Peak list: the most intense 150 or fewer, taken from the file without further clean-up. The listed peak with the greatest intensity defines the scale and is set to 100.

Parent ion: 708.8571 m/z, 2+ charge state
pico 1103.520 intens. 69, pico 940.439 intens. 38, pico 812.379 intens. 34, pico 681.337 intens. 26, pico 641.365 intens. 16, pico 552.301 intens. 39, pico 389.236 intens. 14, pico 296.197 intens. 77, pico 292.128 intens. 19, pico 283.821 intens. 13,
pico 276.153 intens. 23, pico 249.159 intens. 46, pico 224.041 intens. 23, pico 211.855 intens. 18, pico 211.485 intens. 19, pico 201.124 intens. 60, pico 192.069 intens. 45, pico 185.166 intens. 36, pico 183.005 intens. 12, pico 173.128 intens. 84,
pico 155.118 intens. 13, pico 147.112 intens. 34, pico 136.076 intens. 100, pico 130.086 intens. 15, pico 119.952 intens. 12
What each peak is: 130.09 = y1-NH3, 136.08 = immonium Y, 147.11 = y1, 173.13 = a2, 201.12 = b2, 276.15 = y2, 292.13 = int(YQ), 296.20 = b3-H2O, 389.24 = y3, 552.30 = y4, 681.34 = y5, 812.38 = y6, 940.44 = y7, 1103.52 = y8
Top hit: LSLYQMEYLEK 99%
Mods: none
Elemental formula: C65H101N13O20S
Theoretical neutral mass: 1415.7007 Da
Precursor mass error: -0.7 ppm
Explained intensity: 71%
Cleavages seen: 9 of 10
From protein: Probable ribosomal RNA small subunit methyltransferase B (rsmB, P94464)
Observed mass: 1415.700 Da
Order not shown by the fragments: L1-S2

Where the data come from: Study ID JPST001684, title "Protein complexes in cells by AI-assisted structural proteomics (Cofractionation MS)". Species: Bacillus subtilis subsp. subtilis str. 168. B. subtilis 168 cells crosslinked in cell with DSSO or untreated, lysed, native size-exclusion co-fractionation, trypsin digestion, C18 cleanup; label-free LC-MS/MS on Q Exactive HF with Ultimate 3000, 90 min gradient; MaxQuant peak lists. Conditions of this sample: strain: 168. Digested with trypsin.